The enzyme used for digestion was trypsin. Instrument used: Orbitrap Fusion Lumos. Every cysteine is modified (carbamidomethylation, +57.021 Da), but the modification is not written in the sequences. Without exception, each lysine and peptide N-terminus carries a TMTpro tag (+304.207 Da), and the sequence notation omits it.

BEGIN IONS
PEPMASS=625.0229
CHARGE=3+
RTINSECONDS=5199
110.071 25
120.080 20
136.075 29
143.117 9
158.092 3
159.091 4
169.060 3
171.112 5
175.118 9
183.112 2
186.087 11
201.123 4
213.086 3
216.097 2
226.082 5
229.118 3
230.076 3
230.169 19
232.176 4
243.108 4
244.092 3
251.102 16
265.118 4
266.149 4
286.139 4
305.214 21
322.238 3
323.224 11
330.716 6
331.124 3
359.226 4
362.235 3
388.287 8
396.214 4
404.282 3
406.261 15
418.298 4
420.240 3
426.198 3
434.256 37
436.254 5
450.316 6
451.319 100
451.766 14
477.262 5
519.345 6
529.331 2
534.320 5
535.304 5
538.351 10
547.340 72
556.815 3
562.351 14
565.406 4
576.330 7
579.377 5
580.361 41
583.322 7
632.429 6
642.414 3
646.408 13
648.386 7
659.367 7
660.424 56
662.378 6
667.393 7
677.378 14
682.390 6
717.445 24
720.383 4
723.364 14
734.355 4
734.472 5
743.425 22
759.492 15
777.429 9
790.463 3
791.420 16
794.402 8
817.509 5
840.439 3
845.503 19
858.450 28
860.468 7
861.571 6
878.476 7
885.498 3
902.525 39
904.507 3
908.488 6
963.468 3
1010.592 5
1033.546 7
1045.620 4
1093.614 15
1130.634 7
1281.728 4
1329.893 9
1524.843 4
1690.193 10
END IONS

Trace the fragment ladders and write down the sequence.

At charge 3+, a precursor m/z of 625.0229 gives a neutral mass of 1872.047 Da.

y series read C-terminus first; origin at water plus a proton (19.018):
y1 451.319: +432.301 = K(+304.21)
y2 580.361: +129.042 = E
y3 743.425: +163.064 = Y
y4 858.450: +115.025 = D
Taking the last y ion from MH+ leaves 1014.60 = a gap, left open

b ladder (N-terminus first), start = proton (1.007):
b1 434.256: +433.249 = E with the terminal +304.21
b2 547.340: +113.084 = L/I
b3 660.424: +113.084 = L/I
b4 717.445: +57.021 = G
b5 845.503: +128.058 = Q
b6 902.525: +57.022 = G
b8 1130.634: +228.109 = a gap that may be D + L/I, or E + V, or M + P (this step gives no order)
Subtracting water and the last b ion from MH+: 724.41 = a gap, left open

The complement of y 858.450 lies 113.09 from b 902.525: L/I

The matched sequence, ELLGQGIDYEK, has a theoretical mass of 1872.049 Da. The ladders do not distinguish L from I.

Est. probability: 99%
Annotation:
mz,ion
136.075,imm Y
143.117,internal LG-CO
158.092,internal GQ-CO
171.112,internal LG
186.087,internal GQ
201.123,internal ID-CO
229.118,internal ID
243.108,internal GQG
286.139,internal GID
305.214,tag ion
406.261,a1
434.256,b1
451.319,y1
477.262,y5-H2O 2+
519.345,a2
529.331,b2-H2O
547.340,b2
562.351,y2-H2O
580.361,y2
632.429,a3
642.414,b3-H2O
660.424,b3
717.445,b4
743.425,y3
817.509,a5
840.439,y4-H2O
845.503,b5
858.450,y4
885.498,b6-NH3
902.525,b6
1130.634,b8